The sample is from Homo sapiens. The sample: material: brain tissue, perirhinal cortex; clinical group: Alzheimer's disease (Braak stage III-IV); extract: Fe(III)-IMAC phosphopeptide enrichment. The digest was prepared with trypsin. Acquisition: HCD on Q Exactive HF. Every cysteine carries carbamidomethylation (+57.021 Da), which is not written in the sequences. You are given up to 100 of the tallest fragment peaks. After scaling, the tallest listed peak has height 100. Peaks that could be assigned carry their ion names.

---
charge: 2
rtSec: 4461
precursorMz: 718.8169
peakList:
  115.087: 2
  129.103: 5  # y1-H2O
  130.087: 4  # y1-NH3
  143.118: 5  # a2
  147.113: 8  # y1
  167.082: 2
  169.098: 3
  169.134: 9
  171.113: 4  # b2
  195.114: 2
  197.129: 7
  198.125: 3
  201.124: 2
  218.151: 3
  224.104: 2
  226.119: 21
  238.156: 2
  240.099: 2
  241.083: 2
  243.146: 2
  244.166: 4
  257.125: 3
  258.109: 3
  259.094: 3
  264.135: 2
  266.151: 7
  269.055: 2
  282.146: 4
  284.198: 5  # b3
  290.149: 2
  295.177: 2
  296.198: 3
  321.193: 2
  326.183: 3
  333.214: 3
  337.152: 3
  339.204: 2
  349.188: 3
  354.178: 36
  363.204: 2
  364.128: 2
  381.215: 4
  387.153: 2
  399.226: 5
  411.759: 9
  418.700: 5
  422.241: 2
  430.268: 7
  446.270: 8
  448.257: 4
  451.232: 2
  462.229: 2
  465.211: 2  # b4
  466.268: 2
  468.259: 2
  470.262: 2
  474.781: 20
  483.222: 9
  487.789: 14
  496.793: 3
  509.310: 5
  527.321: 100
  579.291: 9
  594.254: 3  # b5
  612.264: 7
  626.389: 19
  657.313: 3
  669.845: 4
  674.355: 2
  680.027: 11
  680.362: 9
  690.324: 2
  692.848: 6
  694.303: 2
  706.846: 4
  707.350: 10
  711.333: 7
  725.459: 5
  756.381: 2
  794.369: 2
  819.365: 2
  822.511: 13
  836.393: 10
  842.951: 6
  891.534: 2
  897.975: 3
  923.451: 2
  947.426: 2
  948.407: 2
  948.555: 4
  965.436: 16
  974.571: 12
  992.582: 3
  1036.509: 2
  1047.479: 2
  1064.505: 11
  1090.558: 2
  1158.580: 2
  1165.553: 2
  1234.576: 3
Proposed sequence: GLLT[+79.9663]EIQCKS[+79.9663]K [0.90]
Formula: C54H99N15O24P2S
Monoisotopic mass: 1435.6183 Da
Error: +0.6 ppm
Explained intensity: 6%
Cleavages seen: 5 of 10
Protein: Bile acid receptor (NR1H4, Q96RI1)
Residues: 210-220
Precursor neutral mass: 1435.619 Da
Stretches of unproven order: G1-L2, I6-S10